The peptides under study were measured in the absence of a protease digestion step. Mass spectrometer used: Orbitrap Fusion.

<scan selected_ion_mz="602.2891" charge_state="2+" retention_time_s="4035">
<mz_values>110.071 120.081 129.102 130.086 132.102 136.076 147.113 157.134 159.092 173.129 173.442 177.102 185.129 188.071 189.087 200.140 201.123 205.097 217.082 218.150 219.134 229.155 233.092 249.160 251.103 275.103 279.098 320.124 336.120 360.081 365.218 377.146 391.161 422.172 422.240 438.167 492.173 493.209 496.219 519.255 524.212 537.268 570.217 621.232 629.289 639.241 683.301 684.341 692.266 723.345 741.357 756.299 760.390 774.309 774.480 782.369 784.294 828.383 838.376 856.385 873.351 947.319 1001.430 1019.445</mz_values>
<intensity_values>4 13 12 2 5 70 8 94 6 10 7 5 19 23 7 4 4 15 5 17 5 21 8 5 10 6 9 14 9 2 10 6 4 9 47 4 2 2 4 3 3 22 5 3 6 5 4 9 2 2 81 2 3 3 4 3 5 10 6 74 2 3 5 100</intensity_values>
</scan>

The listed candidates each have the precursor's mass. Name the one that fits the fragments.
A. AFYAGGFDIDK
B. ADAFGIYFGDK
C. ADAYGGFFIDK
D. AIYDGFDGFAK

The answer is D.

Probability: 99%
Fragment matches: 1019.445 y9 | 157.134 a2 | 741.357 y7 | 856.385 y8 | 136.076 Imm-Y | 422.240 y4 | 537.268 y5 | 185.129 b2 | 218.150 y2 | 205.097 int. GF | 320.124 int. DGF | 120.081 Imm-F | 129.102 y1-H2O | 251.103 int. YD-CO | 365.218 y3 | 279.098 int. YD | 336.120 int. YDG | 684.341 y6 | 147.113 y1 | 838.376 y8-H2O | 377.146 int. GFDG | 1001.430 y9-H2O | 177.102 int. GF-CO | 391.161 int. DGFA | 201.123 y2-NH3 | 200.140 y2-H2O | 519.255 y5-H2O | 130.086 y1-NH3 | 723.345 y7-H2O